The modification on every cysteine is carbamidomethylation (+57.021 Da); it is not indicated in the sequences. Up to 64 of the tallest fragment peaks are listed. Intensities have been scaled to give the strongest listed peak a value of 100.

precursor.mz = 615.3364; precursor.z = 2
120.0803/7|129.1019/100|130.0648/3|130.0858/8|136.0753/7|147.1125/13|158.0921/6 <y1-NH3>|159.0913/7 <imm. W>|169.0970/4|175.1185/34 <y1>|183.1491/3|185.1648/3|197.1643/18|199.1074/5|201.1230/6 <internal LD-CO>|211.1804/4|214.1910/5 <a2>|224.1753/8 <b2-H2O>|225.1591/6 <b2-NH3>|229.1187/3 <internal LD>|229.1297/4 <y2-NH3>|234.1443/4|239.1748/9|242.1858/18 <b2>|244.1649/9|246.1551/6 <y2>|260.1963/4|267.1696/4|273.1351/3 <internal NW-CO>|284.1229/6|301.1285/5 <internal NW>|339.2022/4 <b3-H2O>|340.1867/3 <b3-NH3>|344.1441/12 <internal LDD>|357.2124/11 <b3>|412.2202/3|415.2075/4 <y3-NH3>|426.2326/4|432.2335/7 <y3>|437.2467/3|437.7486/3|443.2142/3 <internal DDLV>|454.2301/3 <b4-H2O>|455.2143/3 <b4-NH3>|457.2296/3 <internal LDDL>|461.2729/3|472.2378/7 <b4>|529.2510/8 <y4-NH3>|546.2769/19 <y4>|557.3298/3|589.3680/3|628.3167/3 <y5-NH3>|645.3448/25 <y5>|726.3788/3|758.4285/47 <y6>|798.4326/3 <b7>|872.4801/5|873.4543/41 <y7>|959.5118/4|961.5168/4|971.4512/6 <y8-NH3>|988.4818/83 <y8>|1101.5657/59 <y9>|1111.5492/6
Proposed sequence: KLDDLVNWAR
Confidence: confident, 99%
Not ruled out: none close
Modifications: none; Theoretical neutral mass: 1228.6564 Da; Backbone bonds with an ion: 9 of 9; Protein: NADH dehydrogenase [ubiquinone] iron-sulfur protein 7, mitochondrial (NDUFS7, O75251); Protein positions: 66-75; Neutral mass: 1228.658 Da

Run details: Sample from Homo sapiens. Conditions of this sample: clinical group: histologically normal; time: fetal; material: liver; extract: basic reversed-phase peptide fractionation; method: basic reversed-phase fractionation, LTQ Orbitrap Elite; fraction: 25. Peptides were fragmented with HCD.